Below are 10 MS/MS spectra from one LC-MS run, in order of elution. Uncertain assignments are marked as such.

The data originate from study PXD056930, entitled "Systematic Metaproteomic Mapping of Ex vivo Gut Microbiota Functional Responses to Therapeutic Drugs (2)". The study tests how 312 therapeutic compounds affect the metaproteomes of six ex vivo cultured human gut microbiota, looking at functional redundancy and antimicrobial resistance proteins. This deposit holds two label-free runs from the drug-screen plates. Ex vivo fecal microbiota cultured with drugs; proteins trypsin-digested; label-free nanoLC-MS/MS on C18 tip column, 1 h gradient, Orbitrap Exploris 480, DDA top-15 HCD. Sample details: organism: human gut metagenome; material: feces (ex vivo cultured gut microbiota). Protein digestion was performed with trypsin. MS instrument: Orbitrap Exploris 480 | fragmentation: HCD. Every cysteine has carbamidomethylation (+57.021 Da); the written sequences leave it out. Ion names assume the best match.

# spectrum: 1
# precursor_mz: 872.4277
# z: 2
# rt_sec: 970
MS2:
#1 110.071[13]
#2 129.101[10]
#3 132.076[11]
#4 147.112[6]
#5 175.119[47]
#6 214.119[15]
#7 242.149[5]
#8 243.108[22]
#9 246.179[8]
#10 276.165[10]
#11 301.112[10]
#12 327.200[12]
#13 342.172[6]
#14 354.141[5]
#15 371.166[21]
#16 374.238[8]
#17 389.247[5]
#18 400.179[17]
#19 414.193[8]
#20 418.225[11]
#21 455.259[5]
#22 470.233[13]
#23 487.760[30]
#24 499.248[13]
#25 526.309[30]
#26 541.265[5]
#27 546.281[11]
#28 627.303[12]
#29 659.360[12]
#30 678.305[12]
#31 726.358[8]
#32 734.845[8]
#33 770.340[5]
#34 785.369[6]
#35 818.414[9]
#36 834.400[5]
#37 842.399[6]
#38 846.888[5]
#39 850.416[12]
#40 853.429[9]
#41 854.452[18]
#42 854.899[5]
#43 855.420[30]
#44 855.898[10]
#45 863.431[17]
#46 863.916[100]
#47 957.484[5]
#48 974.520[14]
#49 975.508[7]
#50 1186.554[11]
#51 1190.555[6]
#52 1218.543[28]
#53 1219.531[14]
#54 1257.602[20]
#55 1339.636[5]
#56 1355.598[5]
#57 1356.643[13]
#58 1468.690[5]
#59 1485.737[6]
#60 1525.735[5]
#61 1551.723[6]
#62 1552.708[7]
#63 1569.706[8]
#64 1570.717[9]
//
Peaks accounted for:
175.119: y1 +R
276.165: y2 +T
389.247: y3 +L
526.309: y4 +H
818.414: y6 +YE
974.520: y7 +R
487.760: y7^2
243.108: b2 +NQ
371.166: b3 +Q
470.233: b4 +V
541.265: b5 +A
770.340: b7 +ND
1218.543: b10 +RYE
1355.598: b11 +H
678.305: b11^2
1468.690: b12 +L
734.845: b12^2
785.369: b13^2 +T
957.484: y7-NH3
1186.554: y9-NH3
1257.602: y10-NH3
1356.643: y11-NH3
354.141: b3-NH3
1551.723: b13-H2O
1552.708: b13-NH3
1190.555: a10
863.431: p-H2O^2
863.916: p-NH3^2
301.112: internal AND
400.179: internal VAND
110.071: imm. H
Proposed peptide: NQQVANDRYEHLTR (prob. 99%)
Cleavages seen: 10 of 13

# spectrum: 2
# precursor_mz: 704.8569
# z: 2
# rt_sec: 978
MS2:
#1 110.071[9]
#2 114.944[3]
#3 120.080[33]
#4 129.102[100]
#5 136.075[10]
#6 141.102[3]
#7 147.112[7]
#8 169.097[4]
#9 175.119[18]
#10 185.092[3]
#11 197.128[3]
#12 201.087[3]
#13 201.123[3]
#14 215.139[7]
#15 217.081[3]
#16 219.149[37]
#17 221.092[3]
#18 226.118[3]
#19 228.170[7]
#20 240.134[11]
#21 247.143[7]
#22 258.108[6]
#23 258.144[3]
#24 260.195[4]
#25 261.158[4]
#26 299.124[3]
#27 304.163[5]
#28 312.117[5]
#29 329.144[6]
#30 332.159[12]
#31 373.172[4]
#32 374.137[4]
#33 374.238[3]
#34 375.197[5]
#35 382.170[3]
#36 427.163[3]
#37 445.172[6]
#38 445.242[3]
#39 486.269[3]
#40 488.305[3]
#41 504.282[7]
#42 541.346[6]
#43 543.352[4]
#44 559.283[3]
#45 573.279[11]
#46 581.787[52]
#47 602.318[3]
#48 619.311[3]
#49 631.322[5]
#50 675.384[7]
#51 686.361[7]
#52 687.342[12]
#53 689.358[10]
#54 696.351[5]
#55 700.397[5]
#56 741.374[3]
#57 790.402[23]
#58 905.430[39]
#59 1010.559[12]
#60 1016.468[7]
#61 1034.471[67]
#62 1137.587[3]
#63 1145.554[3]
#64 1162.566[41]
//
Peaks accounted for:
175.119: y1 +R
304.163: y2 +E
375.197: y3 +A
602.318: y5 +NI
689.358: y6 +S
790.402: y7 +T
905.430: y8 +D
1034.471: y9 +E
1162.566: y10 +K
581.787: y10^2
631.322: y11^2 +V
247.143: b2 +FV
504.282: b4 +KE
619.311: b5 +D
1016.468: y9-H2O
573.279: y10-NH3^2
486.269: b4-H2O
219.149: a2
201.087: internal AE
217.081: internal DT
228.170: internal VK
240.134: internal KE-H2O
258.144: internal KE
373.172: internal KED
120.080: imm. F
Proposed peptide: FVKEDTSNIAER (prob. 99%)
Cleavages seen: 10 of 11

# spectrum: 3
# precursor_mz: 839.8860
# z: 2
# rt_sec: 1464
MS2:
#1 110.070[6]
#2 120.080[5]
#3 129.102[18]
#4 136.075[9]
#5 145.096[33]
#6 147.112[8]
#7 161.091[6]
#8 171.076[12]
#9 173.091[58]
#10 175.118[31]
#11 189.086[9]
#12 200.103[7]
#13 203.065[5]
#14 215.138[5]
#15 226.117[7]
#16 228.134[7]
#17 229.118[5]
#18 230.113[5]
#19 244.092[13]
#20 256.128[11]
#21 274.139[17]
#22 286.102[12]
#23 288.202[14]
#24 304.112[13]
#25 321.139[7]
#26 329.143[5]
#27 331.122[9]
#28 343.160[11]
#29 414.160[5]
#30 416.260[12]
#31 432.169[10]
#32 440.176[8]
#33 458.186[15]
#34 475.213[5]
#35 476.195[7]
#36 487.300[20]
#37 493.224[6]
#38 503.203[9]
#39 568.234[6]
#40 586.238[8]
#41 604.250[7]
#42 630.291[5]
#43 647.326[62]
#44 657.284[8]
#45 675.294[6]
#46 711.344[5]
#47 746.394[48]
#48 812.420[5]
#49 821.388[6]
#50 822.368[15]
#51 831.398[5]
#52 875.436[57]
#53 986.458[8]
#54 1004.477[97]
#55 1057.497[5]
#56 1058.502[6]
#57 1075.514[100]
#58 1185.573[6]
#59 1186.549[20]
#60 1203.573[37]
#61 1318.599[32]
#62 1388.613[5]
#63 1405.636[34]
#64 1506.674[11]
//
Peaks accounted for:
175.118: y1 +R
288.202: y2 +I
416.260: y3 +Q
487.300: y4 +A
647.326: y5 +C
746.394: y6 +V
875.436: y7 +E
1004.477: y8 +E
1075.514: y9 +A
1203.573: y10 +Q
1318.599: y11 +D
1405.636: y12 +S
1506.674: y13 +T
173.091: b2 +TA
274.139: b3 +T
476.195: b5 +SD
604.250: b6 +Q
675.294: b7 +A
986.458: y8-H2O
1057.497: y9-H2O
1186.549: y10-NH3
1388.613: y12-NH3
256.128: b3-H2O
343.160: b4-H2O
458.186: b5-H2O
586.238: b6-H2O
657.284: b7-H2O
145.096: a2
161.091: internal TS-CO
171.076: internal TS-H2O
189.086: internal TS
200.103: internal QA
203.065: internal SD
229.118: internal EV
244.092: internal DQ
286.102: internal TSD-H2O
304.112: internal TSD
329.143: internal QAE
331.122: internal SDQ
432.169: internal TSDQ
1058.502: y9-H2O+i
Proposed peptide: TATSDQAEEVCAQIR (prob. 99%)
Cleavages seen: 13 of 14

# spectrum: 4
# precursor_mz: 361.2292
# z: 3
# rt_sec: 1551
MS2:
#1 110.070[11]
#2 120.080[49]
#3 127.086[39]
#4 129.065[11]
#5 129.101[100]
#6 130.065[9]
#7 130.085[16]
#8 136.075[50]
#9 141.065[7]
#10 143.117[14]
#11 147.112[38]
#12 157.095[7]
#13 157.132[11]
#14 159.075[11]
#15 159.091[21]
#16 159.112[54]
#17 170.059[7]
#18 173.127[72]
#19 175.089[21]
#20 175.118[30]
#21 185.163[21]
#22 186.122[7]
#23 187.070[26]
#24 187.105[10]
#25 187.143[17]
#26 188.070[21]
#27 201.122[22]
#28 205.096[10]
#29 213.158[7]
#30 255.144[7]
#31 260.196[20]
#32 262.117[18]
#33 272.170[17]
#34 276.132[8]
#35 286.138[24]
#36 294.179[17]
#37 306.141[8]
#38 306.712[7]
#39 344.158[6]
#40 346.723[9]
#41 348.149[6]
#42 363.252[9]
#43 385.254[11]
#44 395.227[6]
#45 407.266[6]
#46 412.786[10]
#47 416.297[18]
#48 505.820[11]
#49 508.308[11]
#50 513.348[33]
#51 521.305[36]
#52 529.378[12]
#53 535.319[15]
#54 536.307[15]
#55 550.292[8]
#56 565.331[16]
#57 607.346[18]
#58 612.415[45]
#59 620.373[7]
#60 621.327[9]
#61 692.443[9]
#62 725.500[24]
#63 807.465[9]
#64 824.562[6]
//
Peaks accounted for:
175.118: y1 +R
272.170: y2 +P
385.254: y3 +I
513.348: y4 +K
612.415: y5 +V
306.712: y5^2
725.500: y6 +I
363.252: y6^2
824.562: y7 +V
412.786: y7^2
505.820: y9^2 +GE
129.065: b2 +AG
255.144: y2-NH3
Proposed peptide: AGEVIVKIPR (prob. 50%); else AGEVLVKIPR (prob. 50%)
I/L variants: identical fragment masses.

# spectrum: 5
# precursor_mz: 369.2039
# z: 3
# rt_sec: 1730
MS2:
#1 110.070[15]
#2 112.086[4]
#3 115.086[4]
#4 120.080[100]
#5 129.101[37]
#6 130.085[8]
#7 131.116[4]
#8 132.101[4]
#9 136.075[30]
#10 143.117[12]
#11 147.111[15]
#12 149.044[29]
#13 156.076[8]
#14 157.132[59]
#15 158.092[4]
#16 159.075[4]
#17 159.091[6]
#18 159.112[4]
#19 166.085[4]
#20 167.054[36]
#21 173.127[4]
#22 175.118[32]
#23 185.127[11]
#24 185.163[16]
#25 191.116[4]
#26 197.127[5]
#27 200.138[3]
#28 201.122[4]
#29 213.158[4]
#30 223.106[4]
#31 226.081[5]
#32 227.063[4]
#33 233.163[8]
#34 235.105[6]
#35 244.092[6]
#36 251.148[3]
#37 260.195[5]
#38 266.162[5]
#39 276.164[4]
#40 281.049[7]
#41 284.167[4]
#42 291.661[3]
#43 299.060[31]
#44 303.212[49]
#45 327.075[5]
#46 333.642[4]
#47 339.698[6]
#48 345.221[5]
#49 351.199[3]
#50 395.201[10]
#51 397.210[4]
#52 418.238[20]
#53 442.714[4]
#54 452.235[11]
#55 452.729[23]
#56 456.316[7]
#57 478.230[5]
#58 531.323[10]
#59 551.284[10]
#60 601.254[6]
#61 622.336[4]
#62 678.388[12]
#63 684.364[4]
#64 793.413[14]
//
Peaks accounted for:
175.118: y1 +R
303.212: y2 +K
418.238: y3 +D
531.323: y4 +I
266.162: y4^2
678.388: y5 +F
339.698: y5^2
793.413: y6 +D
397.210: y6^2
185.127: b2 +AL
158.092: y1-NH3
452.235: y7-H2O^2
452.729: y7-NH3^2
157.132: a2
244.092: internal QD
112.086: imm. R-NH3
120.080: imm. F
Proposed peptide: ALQDFIDKR (prob. 99%)
Cleavages seen: 7 of 8

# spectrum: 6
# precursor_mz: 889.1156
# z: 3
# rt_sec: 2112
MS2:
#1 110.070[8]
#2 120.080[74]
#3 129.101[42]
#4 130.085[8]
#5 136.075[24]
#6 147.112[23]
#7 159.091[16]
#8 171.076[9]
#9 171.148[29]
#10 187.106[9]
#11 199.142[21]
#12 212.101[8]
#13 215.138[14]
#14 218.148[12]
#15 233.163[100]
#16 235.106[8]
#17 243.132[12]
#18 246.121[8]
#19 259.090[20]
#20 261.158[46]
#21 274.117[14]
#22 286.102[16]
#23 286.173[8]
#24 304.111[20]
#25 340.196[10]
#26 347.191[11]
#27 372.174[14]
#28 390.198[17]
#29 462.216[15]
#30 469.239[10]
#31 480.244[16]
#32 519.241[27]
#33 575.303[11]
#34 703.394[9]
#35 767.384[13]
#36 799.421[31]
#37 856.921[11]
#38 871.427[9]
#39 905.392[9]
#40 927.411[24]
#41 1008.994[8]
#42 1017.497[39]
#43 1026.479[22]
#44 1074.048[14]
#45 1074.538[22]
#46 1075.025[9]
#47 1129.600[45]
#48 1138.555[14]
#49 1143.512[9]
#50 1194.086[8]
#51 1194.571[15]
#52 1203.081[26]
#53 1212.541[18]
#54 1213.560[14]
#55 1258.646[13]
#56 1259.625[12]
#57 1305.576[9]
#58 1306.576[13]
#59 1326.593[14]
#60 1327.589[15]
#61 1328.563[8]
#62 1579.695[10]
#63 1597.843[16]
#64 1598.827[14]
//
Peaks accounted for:
147.112: y1 +K
347.191: y3 +AE
462.216: y4 +D
575.303: y5 +I
703.394: y6 +K
1129.600: y10
1258.646: y11 +E
1597.843: y14 +PNK
799.421: y14^2
1017.497: y18^2
1074.048: y19^2 +I
1138.555: y20^2 +E
1203.081: y21^2 +E
1259.625: y22^2 +I
261.158: b2 +FI
390.198: b3 +E
519.241: b4 +E
129.101: y1-H2O
130.085: y1-NH3
1008.994: y18-NH3^2
1194.086: y21-H2O^2
1194.571: y21-NH3^2
233.163: a2
212.101: internal PN
215.138: internal IE-CO
243.132: internal IE
259.090: internal EE
340.196: internal PNK
372.174: internal IEE
469.239: internal PNKE
120.080: imm. F
136.075: imm. Y
Proposed peptide: FIEEIGTYDPNKEPSEIKIDAEK (prob. 99%)
Cleavages seen: 13 of 22

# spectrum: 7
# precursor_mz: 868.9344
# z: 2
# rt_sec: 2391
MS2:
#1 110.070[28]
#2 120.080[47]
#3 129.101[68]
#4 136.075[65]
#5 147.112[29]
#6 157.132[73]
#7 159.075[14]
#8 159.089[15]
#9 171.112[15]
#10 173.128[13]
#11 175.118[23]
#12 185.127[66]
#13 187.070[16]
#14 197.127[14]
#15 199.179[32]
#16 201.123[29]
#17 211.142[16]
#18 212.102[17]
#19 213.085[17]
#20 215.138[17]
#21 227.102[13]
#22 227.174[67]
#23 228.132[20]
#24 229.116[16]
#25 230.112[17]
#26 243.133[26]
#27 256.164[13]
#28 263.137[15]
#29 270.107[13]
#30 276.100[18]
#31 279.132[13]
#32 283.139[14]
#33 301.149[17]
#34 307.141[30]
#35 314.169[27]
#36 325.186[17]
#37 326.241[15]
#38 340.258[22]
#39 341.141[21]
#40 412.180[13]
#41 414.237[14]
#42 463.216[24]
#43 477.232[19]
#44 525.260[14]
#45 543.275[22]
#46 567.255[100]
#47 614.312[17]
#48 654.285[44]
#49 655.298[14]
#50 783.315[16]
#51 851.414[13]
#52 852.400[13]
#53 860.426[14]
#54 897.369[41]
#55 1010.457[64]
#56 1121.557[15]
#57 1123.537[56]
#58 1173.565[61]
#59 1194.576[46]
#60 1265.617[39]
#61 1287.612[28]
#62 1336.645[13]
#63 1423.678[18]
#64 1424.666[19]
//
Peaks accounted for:
147.112: y1 +K
307.141: y2 +C
567.255: y4 +PY
654.285: y5 +S
897.369: y7 +NE
1010.457: y8 +L
1123.537: y9 +L
1194.576: y10 +A
1265.617: y11 +A
1336.645: y12 +A
1423.678: y13 +S
185.127: b2 +AL
314.169: b3 +E
543.275: b6 +SAA
614.312: b7 +A
129.101: y1-H2O
525.260: b6-H2O
157.132: a2
159.075: internal SA
199.179: internal LL-CO
212.102: internal SAA-H2O
215.138: internal LE-CO
227.174: internal LL
228.132: internal LN
230.112: internal SAA
243.133: internal LE
256.164: internal AAL
301.149: internal SAAA
136.075: imm. Y
Proposed peptide: ALESAAALLNESPYCK (prob. 99%)
Cleavages seen: 12 of 15

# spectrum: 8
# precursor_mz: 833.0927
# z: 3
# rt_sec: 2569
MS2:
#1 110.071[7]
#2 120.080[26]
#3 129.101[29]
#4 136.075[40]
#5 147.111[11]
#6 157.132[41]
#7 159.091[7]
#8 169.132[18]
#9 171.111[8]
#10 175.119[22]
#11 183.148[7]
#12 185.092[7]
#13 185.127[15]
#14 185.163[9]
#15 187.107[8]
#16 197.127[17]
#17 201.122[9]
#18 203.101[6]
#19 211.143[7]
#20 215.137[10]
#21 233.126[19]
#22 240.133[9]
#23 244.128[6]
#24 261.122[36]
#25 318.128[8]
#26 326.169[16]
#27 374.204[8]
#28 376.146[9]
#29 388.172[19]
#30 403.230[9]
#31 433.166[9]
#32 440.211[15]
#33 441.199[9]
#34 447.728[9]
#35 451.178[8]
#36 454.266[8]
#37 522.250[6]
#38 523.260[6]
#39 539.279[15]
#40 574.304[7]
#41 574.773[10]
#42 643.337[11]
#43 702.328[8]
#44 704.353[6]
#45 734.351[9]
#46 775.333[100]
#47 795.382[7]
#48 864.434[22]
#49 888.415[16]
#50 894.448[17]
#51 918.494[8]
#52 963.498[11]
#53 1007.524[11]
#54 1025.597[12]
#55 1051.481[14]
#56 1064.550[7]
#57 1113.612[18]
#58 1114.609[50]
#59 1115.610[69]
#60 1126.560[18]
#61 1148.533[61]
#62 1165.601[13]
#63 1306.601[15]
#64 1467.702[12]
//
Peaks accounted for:
175.119: y1 +R
403.230: y3 +LD
775.333: y6 +PCD
388.172: y6^2
888.415: y7 +I
1051.481: y8 +Y
1148.533: y9 +P
574.773: y9^2
1306.601: y11 +GT
185.127: b2 +AI
157.132: a2
326.169: internal PVE
374.204: internal PYI
454.266: internal PVEK
136.075: imm. Y
Proposed peptide: AIPVEKPEDVIGTPYIPCDLDR (prob. 90%)
Cleavages seen: 8 of 21

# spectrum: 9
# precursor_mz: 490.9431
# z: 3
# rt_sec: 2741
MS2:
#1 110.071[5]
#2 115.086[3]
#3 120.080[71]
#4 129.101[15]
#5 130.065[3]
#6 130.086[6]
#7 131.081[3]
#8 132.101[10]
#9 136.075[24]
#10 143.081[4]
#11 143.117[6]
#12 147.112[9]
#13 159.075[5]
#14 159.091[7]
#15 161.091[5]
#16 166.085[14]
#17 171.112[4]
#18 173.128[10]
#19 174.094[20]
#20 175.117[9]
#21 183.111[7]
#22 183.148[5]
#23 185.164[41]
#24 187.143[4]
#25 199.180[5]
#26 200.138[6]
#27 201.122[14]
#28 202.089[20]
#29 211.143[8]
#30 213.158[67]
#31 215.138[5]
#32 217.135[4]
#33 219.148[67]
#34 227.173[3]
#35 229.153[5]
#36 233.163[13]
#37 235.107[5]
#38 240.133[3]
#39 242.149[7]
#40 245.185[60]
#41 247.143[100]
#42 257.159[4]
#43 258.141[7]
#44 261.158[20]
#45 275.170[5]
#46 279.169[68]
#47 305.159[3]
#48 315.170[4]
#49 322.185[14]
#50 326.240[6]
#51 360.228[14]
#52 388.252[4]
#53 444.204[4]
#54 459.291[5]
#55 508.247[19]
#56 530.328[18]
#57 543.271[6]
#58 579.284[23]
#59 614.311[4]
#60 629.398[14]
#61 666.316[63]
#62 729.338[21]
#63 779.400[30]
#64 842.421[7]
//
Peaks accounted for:
147.112: y1 +K
275.170: y2 +Q
388.252: y3 +L
459.291: y4 +A
530.328: y5 +A
629.398: y6 +V
258.141: b2 +KE
444.204: b4 +AD
543.271: b5 +V
614.311: b6 +A
729.338: b7 +D
842.421: b8 +I
129.101: y1-H2O
130.086: y1-NH3
257.159: y2-H2O
240.133: b2-H2O
Proposed peptide: KEADVADIVAALQK (prob. 90%)
Cleavages seen: 11 of 13

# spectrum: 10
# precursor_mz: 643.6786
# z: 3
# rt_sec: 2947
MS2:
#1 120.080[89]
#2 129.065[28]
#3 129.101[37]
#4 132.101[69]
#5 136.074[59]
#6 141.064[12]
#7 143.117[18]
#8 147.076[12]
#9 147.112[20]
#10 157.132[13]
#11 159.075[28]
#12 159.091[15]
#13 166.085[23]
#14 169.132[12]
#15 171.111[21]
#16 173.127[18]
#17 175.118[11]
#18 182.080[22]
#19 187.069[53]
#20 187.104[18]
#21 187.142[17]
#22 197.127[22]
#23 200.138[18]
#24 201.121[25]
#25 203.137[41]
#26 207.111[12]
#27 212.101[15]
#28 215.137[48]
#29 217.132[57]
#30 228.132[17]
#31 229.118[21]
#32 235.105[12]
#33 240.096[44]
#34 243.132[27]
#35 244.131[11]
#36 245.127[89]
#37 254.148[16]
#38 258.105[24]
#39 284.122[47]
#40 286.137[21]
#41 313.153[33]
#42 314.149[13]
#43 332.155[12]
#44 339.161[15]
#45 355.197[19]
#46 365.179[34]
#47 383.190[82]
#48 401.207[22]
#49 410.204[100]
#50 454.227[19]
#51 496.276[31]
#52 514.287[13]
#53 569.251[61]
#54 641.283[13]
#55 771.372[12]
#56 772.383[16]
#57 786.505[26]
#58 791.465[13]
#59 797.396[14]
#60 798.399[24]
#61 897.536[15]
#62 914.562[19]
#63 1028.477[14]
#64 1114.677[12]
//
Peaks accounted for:
147.112: y1 +K
786.505: y7
914.562: y8 +Q
1114.677: y10 +TV
258.105: b2 +EQ
129.101: y1-H2O
897.536: y8-NH3
240.096: b2-H2O
339.161: b3-H2O
Proposed peptide: EQVEEEATVQGILDKIK (prob. 90%)
Cleavages seen: 5 of 16